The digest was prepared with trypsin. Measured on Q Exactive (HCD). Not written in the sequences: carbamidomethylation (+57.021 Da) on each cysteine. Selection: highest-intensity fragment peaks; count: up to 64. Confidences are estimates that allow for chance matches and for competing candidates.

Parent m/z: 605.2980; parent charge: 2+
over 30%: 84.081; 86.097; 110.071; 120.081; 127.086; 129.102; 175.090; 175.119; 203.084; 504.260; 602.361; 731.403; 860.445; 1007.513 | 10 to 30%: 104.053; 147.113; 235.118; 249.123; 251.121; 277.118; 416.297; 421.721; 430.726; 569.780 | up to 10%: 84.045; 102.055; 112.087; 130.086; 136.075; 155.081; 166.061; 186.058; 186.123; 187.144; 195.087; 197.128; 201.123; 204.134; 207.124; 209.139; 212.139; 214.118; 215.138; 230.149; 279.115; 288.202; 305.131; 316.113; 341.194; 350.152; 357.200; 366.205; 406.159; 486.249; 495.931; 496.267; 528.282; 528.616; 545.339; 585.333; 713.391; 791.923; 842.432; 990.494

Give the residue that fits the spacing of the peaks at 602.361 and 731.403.
Here the gap is 129.042, a match for glutamate (E) with its residue mass of 129.043.

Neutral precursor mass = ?
Applying (m/z − 1.00728) × 2 yields 1208.581 Da.

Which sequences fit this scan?
AMFEEGEKLR
Certainty: confident, 99%

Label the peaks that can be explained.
{"84.045": "E-H2O immonium", "84.081": "K-NH3 immonium", "86.097": "L/I immonium", "102.055": "E immonium", "104.053": "M immonium", "112.087": "R-NH3 immonium", "120.081": "F immonium", "175.090": "a2", "175.119": "y1", "203.084": "b2", "249.123": "int. FE-CO", "251.121": "int. MF-CO", "277.118": "int. FE", "279.115": "int. MF", "288.202": "y2", "316.113": "int. EEG", "350.152": "b3", "357.200": "y6-H2O 2+", "366.205": "y6 2+", "406.159": "int. FEE", "416.297": "y3", "421.721": "y7-H2O 2+", "430.726": "y7 2+", "504.260": "y8 2+", "545.339": "y4", "569.780": "y9 2+", "585.333": "y5-NH3", "602.361": "y5", "713.391": "y6-H2O", "731.403": "y6", "842.432": "y7-H2O", "860.445": "y7", "990.494": "y8-NH3", "1007.513": "y8"}